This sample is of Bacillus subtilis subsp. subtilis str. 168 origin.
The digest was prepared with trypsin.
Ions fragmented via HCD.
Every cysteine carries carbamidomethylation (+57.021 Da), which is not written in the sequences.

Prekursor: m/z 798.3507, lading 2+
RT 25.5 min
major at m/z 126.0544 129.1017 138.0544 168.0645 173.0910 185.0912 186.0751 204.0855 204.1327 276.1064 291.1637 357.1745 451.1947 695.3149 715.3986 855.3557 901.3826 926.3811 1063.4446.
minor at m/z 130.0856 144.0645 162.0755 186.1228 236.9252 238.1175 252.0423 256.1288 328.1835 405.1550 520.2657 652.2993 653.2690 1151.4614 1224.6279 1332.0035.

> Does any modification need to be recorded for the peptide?
No modifications to list.

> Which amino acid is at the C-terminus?
Lysine [K].

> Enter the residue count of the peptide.
15 amino acid residues.

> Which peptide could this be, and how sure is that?
ATTTASHACPFCSGK
Assignment confidence: firm, 99%

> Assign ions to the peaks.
{"204.1327": "y(2)", "291.1637": "y(3)", "451.1947": "y(4)", "695.3149": "y(6)", "855.3557": "y(7)", "926.3811": "y(8)", "1063.4446": "y(9)", "173.0910": "b(2)", "901.3826": "b(9)", "653.2690": "b(12)^2", "129.1017": "y(1)-H2O", "130.0856": "y(1)-NH3", "186.1228": "y(2)-H2O", "256.1288": "b(3)-H2O", "357.1745": "b(4)-H2O", "652.2993": "b(7)-H2O", "405.1550": "int CPF"}

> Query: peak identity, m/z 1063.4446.
m/z 1063.4446, ion y(9), the last 9 residues (HACPFCSGK), charge 1+.